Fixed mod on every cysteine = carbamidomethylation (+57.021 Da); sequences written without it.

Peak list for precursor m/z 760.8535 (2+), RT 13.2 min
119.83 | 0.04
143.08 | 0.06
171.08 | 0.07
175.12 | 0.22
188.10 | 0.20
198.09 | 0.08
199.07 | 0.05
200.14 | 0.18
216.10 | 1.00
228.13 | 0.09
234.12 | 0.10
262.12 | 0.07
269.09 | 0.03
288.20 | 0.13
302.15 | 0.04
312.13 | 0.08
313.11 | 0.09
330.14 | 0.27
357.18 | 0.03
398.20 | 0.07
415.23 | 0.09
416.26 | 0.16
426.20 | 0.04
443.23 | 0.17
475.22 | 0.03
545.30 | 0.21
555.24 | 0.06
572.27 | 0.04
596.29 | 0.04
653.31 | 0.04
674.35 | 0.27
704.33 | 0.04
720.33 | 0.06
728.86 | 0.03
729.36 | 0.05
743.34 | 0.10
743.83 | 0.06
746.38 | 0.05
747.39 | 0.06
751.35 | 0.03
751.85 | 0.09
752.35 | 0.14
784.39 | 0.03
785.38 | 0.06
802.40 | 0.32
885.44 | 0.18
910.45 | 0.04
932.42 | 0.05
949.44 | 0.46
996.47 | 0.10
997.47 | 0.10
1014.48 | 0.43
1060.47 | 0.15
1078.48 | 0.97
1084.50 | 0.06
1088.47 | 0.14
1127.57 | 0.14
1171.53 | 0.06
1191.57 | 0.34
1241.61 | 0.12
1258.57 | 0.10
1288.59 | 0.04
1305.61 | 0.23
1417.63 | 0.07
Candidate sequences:
1. NTNIEM(ox)QEEQLR | 99%
Molecular formula: C60H101N19O25S
Calculated monoisotopic mass: 1519.6937 Da
Mass error: -0.8 ppm
Matched intensity: 83%
Bond coverage: 10 of 11
Stretches of unproven order: N1-T2
Annotation: y1 at 175.12, a2 at 188.10, b2-18 at 198.09, b2-17 at 199.07, int(NI-28) at 200.14, b2 at 216.10, int(NI) at 228.13, y2 at 288.20, a3 at 302.15, b3-18 at 312.13, b3-17 at 313.11, b3 at 330.14, int(NIE) at 357.18, a4 at 415.23, y3 at 416.26, b4-17 at 426.20, b4 at 443.23, y7^2 at 475.22, y4 at 545.30, b5-17 at 555.24, b5 at 572.27, y9^2 at 596.29, y10^2 at 653.31, y5 at 674.35, precursor-64^2 at 728.86, precursor-64^2 M+1 at 729.36, precursor-18^2 at 751.85, precursor-17^2 at 752.35, y6-18 at 784.39, y6-17 at 785.38, y6 at 802.40, y7-64 at 885.44, y7-17 at 932.42, y7 at 949.44, y8-64 at 1014.48, y8-18 at 1060.47, y8 at 1078.48, y9-64 at 1127.57, y9 at 1191.57, y10-64 at 1241.61, y10-17 at 1288.59, y10 at 1305.61

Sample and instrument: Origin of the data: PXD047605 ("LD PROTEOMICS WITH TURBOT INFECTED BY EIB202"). Sample source (organism): Scophthalmus maximus. Conditions of this sample: material: liver lipid droplets; time: 48 hours post-injection; treatment: PBS injection (control). The proteins were cleaved with trypsin. Acquisition: HCD on Q Exactive HF.